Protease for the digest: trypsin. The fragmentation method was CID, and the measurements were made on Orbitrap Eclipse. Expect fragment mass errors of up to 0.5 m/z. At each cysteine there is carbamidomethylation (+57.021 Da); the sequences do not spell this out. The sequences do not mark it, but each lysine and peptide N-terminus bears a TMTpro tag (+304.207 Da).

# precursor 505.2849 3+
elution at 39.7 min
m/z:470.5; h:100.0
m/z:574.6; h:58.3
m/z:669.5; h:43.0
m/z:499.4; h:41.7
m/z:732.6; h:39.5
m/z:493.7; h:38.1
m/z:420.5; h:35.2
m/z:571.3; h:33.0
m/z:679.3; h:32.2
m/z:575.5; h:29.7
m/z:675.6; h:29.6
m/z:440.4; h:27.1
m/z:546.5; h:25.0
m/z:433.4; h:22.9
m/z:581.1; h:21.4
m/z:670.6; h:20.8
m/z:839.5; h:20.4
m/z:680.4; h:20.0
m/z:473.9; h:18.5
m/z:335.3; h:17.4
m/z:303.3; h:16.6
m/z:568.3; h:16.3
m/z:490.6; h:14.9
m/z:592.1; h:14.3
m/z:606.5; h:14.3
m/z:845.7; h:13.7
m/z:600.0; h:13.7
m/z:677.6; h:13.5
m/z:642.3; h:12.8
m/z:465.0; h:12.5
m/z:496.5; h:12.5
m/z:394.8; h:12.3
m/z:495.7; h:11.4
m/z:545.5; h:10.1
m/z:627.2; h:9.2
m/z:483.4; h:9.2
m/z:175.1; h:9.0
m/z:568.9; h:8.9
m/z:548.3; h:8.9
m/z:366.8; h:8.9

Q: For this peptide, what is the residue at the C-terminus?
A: R, that is, arginine.

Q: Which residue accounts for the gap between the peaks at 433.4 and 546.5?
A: Subtraction gives 113.1, which matches the residue mass of leucine or isoleucine (L/I) (113.1).

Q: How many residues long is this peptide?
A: Residue count: 10.

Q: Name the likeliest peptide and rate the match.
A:
* QIEGLTQHQR: 0.99

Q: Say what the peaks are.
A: y1 (175.1); y2 (303.3); y5++ (335.3); y7++ (420.5); b1 (433.4); y3 (440.4); b6-H2O++ (465.0); b6++ (473.9); parent-H2O+++ (499.4); b2 (546.5); y4 (568.3); b8++ (606.5); y5 (669.5); b3 (675.6); b4 (732.6); y7 (839.5); b5 (845.7)

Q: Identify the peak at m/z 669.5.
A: m/z 669.5 is due to y5, that is, the last 5 residues (TQHQR), charge 1+.

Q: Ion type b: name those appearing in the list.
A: b1, b2, b3, b4, b5, b6 and b8.

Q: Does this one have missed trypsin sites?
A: Missed cleavages: none.